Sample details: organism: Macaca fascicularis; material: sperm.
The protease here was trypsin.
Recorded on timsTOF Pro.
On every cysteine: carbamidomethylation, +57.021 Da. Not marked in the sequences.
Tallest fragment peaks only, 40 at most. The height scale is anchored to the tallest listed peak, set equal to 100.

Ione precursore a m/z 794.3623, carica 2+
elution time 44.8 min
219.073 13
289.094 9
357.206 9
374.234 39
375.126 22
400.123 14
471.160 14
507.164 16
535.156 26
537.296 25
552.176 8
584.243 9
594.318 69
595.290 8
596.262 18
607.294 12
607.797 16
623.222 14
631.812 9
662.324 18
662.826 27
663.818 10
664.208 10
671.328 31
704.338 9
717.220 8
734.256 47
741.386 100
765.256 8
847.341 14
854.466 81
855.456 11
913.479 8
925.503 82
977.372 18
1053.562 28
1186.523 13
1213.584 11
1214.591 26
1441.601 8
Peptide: DMQCQALFGYQVK, 99%
Modified residues: only the fixed ones
Intensity explained: 75%
Backbone bonds with an ion: 10 of 12
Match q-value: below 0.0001
Measured neutral mass: 1586.710 Da
Peak identities: 219.073 -> a2, 289.094 -> internal QC, 357.206 -> y3-NH3, 374.234 -> y3, 375.126 -> b3, 507.164 -> a4, 535.156 -> b4, 537.296 -> y4, 594.318 -> y5, 607.294 -> y10 2+, 607.797 -> y10 2+ M+1, 671.328 -> y11 2+, 717.220 -> b6-NH3, 734.256 -> b6, 741.386 -> y6, 847.341 -> b7, 854.466 -> y7, 925.503 -> y8, 977.372 -> b8-NH3, 1053.562 -> y9, 1213.584 -> y10, 1441.601 -> b12